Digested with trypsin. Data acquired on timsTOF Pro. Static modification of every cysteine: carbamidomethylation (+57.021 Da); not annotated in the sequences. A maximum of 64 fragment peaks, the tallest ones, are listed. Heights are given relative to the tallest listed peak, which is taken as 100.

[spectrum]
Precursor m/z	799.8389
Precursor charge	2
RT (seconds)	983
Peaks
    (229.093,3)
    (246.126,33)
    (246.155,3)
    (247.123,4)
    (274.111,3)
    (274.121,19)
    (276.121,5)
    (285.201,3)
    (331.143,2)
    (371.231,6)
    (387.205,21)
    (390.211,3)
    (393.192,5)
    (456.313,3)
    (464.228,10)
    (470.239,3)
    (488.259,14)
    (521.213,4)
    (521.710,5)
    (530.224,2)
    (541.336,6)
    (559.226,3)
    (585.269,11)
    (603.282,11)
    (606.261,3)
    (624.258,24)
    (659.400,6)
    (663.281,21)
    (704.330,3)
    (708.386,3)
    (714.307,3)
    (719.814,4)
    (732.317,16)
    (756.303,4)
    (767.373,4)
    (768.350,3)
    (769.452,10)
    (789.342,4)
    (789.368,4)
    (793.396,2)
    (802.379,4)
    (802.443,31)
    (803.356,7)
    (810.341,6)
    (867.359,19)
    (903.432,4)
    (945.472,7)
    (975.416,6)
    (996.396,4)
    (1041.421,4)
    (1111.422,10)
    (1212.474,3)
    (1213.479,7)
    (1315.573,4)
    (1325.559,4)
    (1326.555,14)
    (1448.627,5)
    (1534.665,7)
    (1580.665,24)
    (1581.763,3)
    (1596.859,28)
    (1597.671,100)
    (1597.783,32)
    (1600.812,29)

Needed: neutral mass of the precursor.
Neutral mass: 1597.663 Da; formula: (m/z − 1.00728) × 2.

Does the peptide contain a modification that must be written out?
Yes, the peptide is modified: oxidation on M11.

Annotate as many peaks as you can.
y(2) +AR	246.155
y(3) +M(ox)	393.192
y(4) +A	464.228
y(5) +C	624.258
y(6) +W	810.341
y(7) +G	867.359
y(8) +E	996.396
y(9) +D	1111.422
y(10) +T	1212.474
y(11) +L	1325.559
y(11)^2	663.281
y(12)^2 +I	719.814
b(2) +CI	274.121
b(3) +L	387.205
b(4) +T	488.259
b(5) +D	603.282
b(6) +E	732.317
b(7) +G	789.342
b(8) +W	975.416
y(7)-64	803.356
b(4)-18	470.239
b(5)-18	585.269
b(6)-18	714.307
a(2)	246.126
a(6)	704.330

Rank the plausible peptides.
* CILTDEGWCAM(ox)AR (99%)

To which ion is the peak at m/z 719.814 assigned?
For m/z 719.814, the assignment is y(12)^2: the last 12 residues (ILTDEGWCAMAR), charge 2+.

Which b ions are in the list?
b2, b3, b4, b5, b6, b7 and b8.

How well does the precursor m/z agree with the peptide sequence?
-3.4 ppm, based on a calculated m/z of 799.8416.

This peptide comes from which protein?
DOMON-like domain-containing protein (Amuc_1467, B2UL16), residues 128 to 140.